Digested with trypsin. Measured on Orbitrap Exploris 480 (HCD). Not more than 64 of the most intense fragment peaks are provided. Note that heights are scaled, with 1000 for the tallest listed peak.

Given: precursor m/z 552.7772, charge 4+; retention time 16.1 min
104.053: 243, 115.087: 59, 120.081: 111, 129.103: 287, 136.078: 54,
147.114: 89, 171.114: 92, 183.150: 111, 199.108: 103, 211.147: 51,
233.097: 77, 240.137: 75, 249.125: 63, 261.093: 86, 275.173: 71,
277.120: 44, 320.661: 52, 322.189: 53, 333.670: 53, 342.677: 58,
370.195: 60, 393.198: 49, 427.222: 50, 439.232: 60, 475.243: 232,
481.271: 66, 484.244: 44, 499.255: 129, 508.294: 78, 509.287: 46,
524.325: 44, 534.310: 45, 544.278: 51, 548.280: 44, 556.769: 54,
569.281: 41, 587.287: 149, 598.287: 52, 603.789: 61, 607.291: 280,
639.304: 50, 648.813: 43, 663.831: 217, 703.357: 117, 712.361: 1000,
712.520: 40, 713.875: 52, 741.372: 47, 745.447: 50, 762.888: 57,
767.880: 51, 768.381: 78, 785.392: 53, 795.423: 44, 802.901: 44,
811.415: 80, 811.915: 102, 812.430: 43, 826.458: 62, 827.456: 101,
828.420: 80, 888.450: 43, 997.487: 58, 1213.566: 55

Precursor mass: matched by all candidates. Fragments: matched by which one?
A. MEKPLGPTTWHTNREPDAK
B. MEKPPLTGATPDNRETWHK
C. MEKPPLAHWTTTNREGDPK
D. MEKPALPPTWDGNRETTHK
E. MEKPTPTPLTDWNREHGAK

Option E, MEKPTPTPLTDWNREHGAK. Looking at matched b and y ions, we get 2 for A, 2 for B, 3 for C, 2 for D and 17 for E.

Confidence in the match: probable, 90%
Peaks accounted for:
imm. M	104.053
y1-H2O	129.103
y1	147.114
internal PT-CO	171.114
internal PL-CO	183.150
internal PT	199.108
internal PL	211.147
a2	233.097
b2	261.093
y3	275.173
b6-H2O 2+	333.670
b6 2+	342.677
b7 2+	393.198
internal PLTD	427.222
y12 3+	475.243
y8 2+	499.255
p-H2O 4+	548.280
y9 2+	556.769
b5-H2O	569.281
b5	587.287
y10-H2O 2+	598.287
y10 2+	607.291
y11 2+	663.831
y12-H2O 2+	703.357
y12 2+	712.361
y13 2+	762.888
b7	785.392
y14-NH3 2+	802.901
y7	811.415
y8	997.487
y10	1213.566